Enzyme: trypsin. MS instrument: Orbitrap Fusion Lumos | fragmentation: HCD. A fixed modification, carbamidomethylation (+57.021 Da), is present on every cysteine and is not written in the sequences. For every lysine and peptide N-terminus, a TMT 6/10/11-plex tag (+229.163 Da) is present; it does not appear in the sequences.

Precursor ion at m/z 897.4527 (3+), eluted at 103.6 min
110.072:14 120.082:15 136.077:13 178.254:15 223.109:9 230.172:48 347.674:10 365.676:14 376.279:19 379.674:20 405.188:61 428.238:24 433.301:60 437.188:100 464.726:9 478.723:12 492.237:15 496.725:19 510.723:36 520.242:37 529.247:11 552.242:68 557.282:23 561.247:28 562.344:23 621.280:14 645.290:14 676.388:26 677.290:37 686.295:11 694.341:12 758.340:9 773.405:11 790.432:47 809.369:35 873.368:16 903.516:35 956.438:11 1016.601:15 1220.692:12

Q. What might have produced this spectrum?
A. M[Oxidation]DEHDFTYSVGFLLNNEGK
Match probability: 0.99

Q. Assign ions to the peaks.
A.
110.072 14 Imm-H
120.082 15 Imm-F
136.077 13 Imm-Y
178.254 15 ?
223.109 9 ?
230.172 48 tag ion
347.674 10 ?
365.676 14 ?
376.279 19 y1
379.674 20 b4++
405.188 61 ?
428.238 24 b2-CH4SO
433.301 60 y2
437.188 100 b5++
464.726 9 ?
478.723 12 ?
492.237 15 b2
496.725 19 ?
510.723 36 b6++
520.242 37 ?
529.247 11 ?
552.242 68 b7-H2O++
557.282 23 b3-CH4SO
561.247 28 b7++
562.344 23 y3
621.280 14 b3
645.290 14 ?
676.388 26 y4
677.290 37 b9-H2O++
686.295 11 b9++
694.341 12 b4-CH4SO
758.340 9 b4
773.405 11 y5-NH3
790.432 47 y5
809.369 35 b5-CH4SO
873.368 16 b5
903.516 35 y6
956.438 11 b6-CH4SO
1016.601 15 y7
1220.692 12 y9

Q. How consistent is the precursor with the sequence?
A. Error in ppm: +9.8 (calculated m/z 897.4439).

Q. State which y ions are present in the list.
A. y1, y2, y3, y4, y5, y6, y7 and y9.

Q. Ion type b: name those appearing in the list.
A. b2, b3, b4, b5, b6, b7 and b9.